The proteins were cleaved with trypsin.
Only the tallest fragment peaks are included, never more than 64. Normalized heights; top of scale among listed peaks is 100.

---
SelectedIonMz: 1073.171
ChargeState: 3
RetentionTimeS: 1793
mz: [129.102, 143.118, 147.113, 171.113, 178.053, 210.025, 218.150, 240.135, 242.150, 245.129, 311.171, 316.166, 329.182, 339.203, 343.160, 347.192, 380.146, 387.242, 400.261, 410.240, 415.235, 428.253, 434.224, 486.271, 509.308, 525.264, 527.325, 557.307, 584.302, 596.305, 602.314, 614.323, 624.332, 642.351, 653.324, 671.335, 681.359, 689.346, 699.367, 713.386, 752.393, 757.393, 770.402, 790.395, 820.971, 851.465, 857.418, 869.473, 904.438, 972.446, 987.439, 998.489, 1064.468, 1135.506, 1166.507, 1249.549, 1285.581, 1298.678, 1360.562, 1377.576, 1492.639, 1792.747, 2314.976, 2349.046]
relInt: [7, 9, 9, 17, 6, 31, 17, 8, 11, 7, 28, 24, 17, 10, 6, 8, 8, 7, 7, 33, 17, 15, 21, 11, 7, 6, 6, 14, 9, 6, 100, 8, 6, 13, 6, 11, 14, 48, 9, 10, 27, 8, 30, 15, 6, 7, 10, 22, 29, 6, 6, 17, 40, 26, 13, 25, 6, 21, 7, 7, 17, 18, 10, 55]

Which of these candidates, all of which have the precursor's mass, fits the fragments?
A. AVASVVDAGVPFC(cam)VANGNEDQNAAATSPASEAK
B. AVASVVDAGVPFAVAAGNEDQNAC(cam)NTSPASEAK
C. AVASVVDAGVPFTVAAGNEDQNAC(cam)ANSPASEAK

(B)
b and y ions matched: 17 for A, 22 for B and 16 for C.

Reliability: secure, 99%
Annotated peaks: 602.314 (y6), 2349.046 (y23), 689.346 (y7), 1064.468 (y10), 410.240 (b5-H2O), 770.402 (b9), 904.438 (y9), 311.171 (b4-H2O), 752.393 (b9-H2O), 1135.506 (y11), 1249.549 (y12), 316.166 (int(PFA)), 869.473 (b10), 434.224 (y4), 1792.747 (y17), 1492.639 (y14), 218.150 (y2), 329.182 (b4), 171.113 (b2), 415.235 (int(VPFA)), 428.253 (b5), 790.395 (y8), 557.307 (int(PFAVAA)), 1166.507 (y23-NH3++), 642.351 (b7), 242.150 (b3), 486.271 (int(PFAVA)), 671.335 (y7-H2O), 713.386 (b8), 143.118 (a2), 147.113 (y1), 584.302 (y6-H2O), 347.192 (y3), 245.129 (int(PF)), 509.308 (b6-H2O), 851.465 (b10-H2O), 129.102 (y1-H2O), 343.160 (int(VDAG)), 624.332 (b7-H2O)